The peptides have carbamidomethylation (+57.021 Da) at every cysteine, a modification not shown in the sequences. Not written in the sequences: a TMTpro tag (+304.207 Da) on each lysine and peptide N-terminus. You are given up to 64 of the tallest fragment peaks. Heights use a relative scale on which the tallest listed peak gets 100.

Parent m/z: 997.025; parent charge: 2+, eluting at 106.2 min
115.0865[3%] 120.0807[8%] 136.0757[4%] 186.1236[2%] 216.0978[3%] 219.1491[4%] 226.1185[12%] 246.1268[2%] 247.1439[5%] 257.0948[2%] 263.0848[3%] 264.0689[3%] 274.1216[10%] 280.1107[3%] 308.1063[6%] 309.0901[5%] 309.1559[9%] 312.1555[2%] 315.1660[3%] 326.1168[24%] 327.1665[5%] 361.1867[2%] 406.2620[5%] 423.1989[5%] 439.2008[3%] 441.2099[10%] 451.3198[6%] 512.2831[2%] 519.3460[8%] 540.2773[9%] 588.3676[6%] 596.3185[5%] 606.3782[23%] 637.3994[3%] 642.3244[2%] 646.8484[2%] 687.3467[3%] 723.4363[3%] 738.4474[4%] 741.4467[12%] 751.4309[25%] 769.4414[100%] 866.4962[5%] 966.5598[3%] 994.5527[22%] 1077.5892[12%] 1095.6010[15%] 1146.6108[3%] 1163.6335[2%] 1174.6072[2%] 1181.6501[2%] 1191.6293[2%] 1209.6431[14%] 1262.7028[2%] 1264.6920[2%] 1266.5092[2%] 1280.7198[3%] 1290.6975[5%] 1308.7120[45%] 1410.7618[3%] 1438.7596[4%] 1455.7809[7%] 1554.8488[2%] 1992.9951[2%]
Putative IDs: {"TLSYPQTNVFVICF": "secure, 99%"}
Modifications: only the fixed ones; Share of listed intensity explained: 86%; Backbone bonds with an ion: 12 of 13; Species: Rattus norvegicus; Cleavage: one end was not made by the enzyme; Order not shown by the fragments: C13-F14
Ion assignments:
326.1168: y2
439.2008: y3
406.2620: b1
519.3460: b2
606.3782: b3
769.4414: b4
866.4962: b5
994.5527: b6
1095.6010: b7
1209.6431: b8
1308.7120: b9
1455.7809: b10
1554.8488: b11
308.1063: y2-H2O
588.3676: b3-H2O
751.4309: b4-H2O
1077.5892: b7-H2O
1191.6293: b8-H2O
1290.6975: b9-H2O
1438.7596: b10-NH3
741.4467: a4
966.5598: a6
1181.6501: a8
1280.7198: a9
216.0978: TN internal
219.1491: VF-CO internal
226.1185: PQ internal
246.1268: IC-CO internal
247.1439: VF internal
274.1216: IC internal
309.1559: PQT-H2O internal
315.1660: TNV internal
327.1665: PQT internal
361.1867: NVF internal
441.2099: PQTN internal
540.2773: PQTNV internal
687.3467: PQTNVF internal
120.0807: imm(F)
136.0757: imm(Y)

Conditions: Biological source: Rattus norvegicus. Experimental condition: material: hippocampus; time: young adult (8 weeks old at start); tmt mix: ethanol gavage and water gavage rats; fraction: 15. The protease here was trypsin. Acquired on Q Exactive HF.